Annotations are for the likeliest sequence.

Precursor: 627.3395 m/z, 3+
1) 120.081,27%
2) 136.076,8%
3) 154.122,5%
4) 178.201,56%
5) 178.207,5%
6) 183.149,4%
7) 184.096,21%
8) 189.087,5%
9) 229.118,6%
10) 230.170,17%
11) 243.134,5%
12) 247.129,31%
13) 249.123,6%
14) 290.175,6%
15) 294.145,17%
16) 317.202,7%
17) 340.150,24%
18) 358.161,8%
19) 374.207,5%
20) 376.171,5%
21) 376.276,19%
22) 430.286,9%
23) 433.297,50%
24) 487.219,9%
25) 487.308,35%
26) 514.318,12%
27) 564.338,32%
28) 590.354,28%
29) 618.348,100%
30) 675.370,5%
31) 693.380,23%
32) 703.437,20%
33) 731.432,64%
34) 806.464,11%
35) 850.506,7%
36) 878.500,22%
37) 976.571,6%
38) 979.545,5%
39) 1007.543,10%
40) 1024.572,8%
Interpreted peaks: 376.276 (y1 +K(+229.16)), 433.297 (y2 +G), 564.338 (y3 +M), 693.380 (y4 +E), 806.464 (y5 +L), 976.571 (y7 +GI), 675.370 (y4-H2O), 618.348 (y9-NH3²⁺), 189.087 (a2), 374.207 (int. PLY), 136.076 (imm. Y), 230.170 (intact tag)
Call: SENSPLYIGILEMGK(+229.16)
Match probability: 90%
Calculated monoisotopic mass: 1878.9964 Da; Mass error: +0.1 ppm; Matched intensity: 38%; Bonds covered: 6 of 14; Organism: Mus musculus; Precursor neutral mass: 1878.997 Da

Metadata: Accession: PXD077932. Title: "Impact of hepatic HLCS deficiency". Source organism: Mus musculus. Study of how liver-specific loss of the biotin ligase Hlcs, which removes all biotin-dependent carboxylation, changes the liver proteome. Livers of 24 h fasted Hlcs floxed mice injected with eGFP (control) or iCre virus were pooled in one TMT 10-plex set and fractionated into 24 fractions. The sample: run type: fraction series; material: liver; genotype: Hlcs floxed; time: 24 h fasted; tmt mix: eGFP-injected control and iCre-injected Hlcs liver knockout; fraction: 3. Digest: trypsin. Acquisition details: instrument Orbitrap Fusion Lumos, fragmentation HCD.